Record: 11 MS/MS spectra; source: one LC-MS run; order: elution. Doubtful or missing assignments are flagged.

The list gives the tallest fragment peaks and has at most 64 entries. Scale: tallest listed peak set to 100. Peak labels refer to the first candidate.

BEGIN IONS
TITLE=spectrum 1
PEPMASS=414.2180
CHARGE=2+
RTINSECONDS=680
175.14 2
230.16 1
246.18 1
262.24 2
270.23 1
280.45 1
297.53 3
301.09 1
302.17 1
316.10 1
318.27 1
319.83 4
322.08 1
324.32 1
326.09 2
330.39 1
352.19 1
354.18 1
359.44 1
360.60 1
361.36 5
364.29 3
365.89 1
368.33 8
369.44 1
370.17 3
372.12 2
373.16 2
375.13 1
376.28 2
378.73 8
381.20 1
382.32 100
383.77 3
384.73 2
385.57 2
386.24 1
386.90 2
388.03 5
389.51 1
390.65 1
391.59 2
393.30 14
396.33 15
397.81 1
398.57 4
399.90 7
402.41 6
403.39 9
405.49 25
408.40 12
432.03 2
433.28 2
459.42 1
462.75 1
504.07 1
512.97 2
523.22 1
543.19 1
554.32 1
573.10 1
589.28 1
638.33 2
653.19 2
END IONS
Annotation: nothing assigned
Match: not identified

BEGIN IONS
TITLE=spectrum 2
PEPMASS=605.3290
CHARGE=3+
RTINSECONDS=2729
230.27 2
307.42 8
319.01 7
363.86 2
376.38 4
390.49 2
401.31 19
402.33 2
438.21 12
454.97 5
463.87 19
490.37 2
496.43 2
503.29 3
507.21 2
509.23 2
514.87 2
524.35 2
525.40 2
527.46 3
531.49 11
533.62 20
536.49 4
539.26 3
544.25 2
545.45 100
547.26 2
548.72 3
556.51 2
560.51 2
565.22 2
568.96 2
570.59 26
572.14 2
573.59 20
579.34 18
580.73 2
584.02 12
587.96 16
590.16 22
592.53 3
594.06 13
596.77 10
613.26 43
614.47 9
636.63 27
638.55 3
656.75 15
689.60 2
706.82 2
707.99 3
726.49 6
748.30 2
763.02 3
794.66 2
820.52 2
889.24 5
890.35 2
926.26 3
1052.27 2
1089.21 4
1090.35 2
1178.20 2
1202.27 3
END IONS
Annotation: nothing assigned
Match: unknown

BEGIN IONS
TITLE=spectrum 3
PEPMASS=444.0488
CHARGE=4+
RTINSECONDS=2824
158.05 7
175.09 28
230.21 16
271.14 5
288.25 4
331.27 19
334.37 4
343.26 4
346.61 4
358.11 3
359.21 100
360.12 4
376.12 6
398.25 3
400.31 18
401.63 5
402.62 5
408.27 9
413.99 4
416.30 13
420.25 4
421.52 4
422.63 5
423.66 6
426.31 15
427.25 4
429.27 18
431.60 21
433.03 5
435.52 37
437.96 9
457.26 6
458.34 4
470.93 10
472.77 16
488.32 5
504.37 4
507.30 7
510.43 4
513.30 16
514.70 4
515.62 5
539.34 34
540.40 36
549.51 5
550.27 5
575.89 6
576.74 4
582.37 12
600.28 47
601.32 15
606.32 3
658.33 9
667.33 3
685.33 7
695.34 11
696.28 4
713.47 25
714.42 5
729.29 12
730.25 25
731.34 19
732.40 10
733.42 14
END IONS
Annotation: nothing assigned
Match: no reliable match

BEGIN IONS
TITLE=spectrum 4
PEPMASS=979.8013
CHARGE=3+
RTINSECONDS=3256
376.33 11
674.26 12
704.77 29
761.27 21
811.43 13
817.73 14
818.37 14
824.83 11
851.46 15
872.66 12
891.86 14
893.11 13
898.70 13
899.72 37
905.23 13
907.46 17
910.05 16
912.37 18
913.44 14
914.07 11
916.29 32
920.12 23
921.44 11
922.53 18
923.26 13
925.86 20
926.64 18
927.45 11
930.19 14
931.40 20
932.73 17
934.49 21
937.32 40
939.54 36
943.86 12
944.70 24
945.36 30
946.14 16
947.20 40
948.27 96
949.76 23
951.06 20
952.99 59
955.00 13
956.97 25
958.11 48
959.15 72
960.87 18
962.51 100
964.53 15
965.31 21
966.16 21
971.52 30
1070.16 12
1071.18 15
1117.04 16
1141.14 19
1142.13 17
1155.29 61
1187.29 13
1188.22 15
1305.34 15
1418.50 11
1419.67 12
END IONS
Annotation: nothing assigned
Match: unidentified

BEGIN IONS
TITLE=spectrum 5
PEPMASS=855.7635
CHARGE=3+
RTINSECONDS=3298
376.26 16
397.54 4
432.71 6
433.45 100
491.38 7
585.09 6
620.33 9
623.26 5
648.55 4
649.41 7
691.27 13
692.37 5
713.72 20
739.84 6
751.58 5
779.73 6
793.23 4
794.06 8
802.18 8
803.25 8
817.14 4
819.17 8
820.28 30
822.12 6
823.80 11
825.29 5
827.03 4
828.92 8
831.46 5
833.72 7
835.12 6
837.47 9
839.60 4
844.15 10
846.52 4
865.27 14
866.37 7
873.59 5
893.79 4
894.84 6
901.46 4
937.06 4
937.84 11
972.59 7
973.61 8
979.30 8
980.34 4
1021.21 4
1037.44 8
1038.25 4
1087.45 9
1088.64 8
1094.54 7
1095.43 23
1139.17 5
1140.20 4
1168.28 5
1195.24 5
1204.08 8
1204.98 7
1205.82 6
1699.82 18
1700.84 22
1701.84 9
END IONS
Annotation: nothing assigned
Match: unknown

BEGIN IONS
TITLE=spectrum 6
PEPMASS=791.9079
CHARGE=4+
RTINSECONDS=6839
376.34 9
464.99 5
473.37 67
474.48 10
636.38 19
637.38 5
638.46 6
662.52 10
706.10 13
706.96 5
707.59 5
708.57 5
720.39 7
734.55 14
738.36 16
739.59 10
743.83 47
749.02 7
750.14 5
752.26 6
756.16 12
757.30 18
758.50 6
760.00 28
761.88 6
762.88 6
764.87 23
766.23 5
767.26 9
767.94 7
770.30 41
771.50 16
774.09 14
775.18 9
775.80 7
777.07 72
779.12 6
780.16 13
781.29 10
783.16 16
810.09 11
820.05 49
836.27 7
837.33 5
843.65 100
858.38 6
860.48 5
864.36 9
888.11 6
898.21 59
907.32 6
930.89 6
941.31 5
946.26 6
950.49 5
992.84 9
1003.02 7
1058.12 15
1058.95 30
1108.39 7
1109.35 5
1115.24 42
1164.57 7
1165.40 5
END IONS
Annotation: nothing assigned
Match: none found

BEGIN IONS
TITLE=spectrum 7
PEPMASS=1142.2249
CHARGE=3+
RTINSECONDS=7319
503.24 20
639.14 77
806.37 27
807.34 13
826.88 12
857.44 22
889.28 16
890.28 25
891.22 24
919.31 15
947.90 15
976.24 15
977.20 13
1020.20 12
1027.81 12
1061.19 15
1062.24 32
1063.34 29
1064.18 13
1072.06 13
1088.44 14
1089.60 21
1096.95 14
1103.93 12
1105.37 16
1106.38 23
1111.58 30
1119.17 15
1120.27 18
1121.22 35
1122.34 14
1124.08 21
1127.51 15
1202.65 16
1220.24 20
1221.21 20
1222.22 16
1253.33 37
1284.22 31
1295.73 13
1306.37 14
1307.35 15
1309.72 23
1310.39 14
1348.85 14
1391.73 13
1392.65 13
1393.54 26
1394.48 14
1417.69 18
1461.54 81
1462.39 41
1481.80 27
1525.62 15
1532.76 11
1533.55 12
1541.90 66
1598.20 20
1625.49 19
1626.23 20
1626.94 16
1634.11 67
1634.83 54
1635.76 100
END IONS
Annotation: nothing assigned
Match: no peptide assigned

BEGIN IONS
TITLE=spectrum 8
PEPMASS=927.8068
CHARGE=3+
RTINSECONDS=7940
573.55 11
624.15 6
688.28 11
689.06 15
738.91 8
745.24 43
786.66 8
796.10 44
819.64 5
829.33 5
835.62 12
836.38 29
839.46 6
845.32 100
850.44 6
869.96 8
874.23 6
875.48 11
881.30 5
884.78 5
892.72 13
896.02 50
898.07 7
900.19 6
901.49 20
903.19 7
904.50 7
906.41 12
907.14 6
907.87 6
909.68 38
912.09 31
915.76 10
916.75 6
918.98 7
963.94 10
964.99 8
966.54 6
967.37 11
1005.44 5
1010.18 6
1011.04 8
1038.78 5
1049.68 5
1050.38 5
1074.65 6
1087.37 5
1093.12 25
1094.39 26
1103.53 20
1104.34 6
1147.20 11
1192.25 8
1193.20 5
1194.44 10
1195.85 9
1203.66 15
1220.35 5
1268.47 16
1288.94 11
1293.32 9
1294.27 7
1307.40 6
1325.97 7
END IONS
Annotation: nothing assigned
Match: none found

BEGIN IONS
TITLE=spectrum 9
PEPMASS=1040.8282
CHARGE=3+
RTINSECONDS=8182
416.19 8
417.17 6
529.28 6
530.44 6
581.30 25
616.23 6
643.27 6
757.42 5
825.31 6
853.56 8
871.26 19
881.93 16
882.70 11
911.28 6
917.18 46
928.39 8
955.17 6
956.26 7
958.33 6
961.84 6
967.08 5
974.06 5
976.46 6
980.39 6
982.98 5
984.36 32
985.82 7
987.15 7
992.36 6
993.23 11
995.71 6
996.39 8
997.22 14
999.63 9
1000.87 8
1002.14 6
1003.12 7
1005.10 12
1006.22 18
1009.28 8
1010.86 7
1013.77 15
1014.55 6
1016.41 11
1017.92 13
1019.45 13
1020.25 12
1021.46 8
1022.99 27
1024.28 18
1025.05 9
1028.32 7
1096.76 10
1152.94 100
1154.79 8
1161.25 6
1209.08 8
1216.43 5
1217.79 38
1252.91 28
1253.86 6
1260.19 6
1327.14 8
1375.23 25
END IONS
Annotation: nothing assigned
Match: no peptide assigned

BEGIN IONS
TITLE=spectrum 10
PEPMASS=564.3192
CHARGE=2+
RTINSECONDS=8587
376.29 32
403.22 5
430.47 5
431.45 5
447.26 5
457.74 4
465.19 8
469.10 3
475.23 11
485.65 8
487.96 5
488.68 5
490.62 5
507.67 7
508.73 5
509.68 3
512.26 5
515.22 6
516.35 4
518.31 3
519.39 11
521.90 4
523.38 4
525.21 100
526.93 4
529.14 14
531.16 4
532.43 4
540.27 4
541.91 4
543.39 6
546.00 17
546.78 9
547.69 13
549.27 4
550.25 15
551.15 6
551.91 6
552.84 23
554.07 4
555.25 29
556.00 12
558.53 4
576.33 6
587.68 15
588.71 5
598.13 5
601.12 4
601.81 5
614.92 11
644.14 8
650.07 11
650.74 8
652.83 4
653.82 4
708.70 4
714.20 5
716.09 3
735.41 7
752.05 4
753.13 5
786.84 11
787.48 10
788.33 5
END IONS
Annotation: nothing assigned
Match: no confident match

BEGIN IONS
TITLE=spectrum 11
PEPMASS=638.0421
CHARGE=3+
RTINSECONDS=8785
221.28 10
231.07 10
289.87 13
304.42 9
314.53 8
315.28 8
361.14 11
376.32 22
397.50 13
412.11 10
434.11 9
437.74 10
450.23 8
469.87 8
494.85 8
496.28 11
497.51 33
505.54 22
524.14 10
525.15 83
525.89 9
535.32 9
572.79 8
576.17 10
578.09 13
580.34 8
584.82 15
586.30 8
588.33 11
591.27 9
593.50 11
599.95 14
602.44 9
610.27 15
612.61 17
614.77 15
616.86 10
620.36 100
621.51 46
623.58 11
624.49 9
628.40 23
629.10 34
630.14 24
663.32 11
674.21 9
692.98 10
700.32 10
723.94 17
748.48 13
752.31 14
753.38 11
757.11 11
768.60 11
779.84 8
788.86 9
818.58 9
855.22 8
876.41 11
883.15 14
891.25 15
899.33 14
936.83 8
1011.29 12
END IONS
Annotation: nothing assigned
Match: none found

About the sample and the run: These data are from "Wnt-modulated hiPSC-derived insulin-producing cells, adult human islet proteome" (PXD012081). The origin of the sample is Homo sapiens. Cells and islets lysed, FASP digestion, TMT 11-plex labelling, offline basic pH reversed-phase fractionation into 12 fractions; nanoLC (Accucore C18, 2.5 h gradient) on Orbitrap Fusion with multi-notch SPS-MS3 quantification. Recorded for this sample: run type: fraction series; material: hiPSC-derived pancreatic endocrine cells and adult pancreatic islets (mixed in TMT pool); extract: basic pH reversed-phase peptide fraction. Protease for the digest: trypsin. The mass spectrometer used was Orbitrap Fusion, with CID as the fragmentation method. Fragment m/z values are accurate only to about 0.5.